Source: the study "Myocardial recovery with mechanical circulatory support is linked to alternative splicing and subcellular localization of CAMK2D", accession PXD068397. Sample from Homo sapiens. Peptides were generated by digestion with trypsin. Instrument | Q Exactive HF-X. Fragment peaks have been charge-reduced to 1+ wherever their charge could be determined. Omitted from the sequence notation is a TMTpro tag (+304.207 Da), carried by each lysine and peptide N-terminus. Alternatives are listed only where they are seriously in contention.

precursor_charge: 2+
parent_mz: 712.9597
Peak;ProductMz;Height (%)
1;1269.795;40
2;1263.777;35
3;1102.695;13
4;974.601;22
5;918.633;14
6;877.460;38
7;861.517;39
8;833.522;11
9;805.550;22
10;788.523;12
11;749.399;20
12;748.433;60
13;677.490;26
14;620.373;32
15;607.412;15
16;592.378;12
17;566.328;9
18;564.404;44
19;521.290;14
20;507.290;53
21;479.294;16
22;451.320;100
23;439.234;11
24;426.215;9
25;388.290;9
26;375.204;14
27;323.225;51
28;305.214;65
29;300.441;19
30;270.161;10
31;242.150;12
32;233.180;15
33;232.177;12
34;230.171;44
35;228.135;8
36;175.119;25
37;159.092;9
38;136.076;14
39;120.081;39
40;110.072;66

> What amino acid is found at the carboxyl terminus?
Lysine, i.e. K.

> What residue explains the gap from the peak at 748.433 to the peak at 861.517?
Observed difference: 113.084. Matching residue: leucine or isoleucine (L/I). Residue mass: 113.084.

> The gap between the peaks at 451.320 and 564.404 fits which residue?
Subtraction gives 113.084, which matches the residue mass of leucine or isoleucine (L/I) (113.084).

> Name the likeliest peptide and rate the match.
W[Oxidation]LAGLLK, 0.90

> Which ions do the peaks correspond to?
y1 451.320; y2 564.404; y3 677.490; y5 805.550; y6 918.633; b1 507.290; b2 620.373; b4 748.433; b5 861.517; b6 974.601; y5-NH3 788.523; a1 479.294; a2 592.378; a5 833.522; int. LAG 242.150; Imm-W 159.092; intact tag 305.214